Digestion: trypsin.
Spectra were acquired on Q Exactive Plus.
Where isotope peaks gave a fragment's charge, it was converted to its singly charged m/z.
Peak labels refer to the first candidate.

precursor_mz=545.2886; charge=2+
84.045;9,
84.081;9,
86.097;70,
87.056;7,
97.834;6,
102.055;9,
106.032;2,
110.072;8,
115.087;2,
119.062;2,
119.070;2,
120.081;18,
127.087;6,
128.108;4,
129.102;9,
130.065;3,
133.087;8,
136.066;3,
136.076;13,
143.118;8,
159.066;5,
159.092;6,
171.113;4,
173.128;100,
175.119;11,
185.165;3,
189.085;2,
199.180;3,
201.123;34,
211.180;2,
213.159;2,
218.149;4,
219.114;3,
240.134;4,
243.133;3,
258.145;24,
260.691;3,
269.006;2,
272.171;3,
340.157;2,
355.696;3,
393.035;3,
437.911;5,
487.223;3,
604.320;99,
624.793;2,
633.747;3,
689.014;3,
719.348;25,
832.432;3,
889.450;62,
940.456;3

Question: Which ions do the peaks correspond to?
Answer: y1 +R at 175.119; y5 at 604.320; y6 +D at 719.348; y7 +L at 832.432; y8 +G at 889.450; b2 +SL at 201.123; b3 +G at 258.145; b3-H2O at 240.134; a2 at 173.128; int LG-CO at 143.118; int LG at 171.113; int AF at 219.114; imm L/I at 86.097; imm N at 87.056; imm F at 120.081

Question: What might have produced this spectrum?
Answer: SLGLDPNAFR
Confidence: 0.99

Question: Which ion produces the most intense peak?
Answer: Ion a2 is the peak at m/z 173.128: the first 2 residues (SL), charge 1+, minus CO.